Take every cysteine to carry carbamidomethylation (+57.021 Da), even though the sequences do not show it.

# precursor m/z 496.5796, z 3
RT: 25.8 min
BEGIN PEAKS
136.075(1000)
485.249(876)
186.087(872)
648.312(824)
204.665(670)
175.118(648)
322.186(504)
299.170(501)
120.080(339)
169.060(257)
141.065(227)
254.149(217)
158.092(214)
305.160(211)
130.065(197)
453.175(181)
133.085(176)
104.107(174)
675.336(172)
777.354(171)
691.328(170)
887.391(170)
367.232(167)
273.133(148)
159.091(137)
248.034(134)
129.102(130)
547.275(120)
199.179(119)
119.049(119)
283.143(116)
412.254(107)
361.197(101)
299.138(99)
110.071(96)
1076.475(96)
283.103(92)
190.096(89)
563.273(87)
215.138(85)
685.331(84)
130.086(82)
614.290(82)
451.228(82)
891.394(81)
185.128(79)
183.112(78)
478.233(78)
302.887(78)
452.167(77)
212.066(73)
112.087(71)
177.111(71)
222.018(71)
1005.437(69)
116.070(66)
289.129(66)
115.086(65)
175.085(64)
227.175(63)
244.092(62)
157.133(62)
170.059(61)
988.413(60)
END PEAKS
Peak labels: 175.12: y1 +R, 322.19: y2 +F, 485.25: y3 +Y, 648.31: y4 +Y, 777.35: y5 +E, 891.39: y6 +N, 1005.44: y7 +N, 1076.48: y8 +A, 186.09: b2 +AN, 299.17: b3 +L, 412.25: b4 +L, 305.16: y2-17, 988.41: y7-17, 169.06: b2-17, 158.09: a2, 157.13: internal-LA-28, 185.13: internal-LA, 199.18: internal-LL-28, 227.18: internal-LL, 244.09: internal-NE, 112.09: immonium R-17, 120.08: immonium F, 136.08: immonium Y
Call: ANLLANNEYYFR - confident
Mods: none
Elemental formula: C68H98N18O20
Calculated mass: 1486.7205 Da
Precursor mass error: -2.4 ppm
Share of listed intensity explained: 58%
Precursor neutral mass: 1486.717 Da

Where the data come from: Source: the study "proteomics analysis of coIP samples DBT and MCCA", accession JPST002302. Sample source (organism): Mus musculus. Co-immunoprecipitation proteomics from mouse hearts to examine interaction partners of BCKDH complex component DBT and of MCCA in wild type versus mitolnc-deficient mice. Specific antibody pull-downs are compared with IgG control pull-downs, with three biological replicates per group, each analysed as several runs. Recorded for this sample: genotype: wild type; treatment: anti-MCCA antibody pull-down. The digestion used trypsin. Spectra were acquired by HCD fragmentation; the instrument was Q Exactive.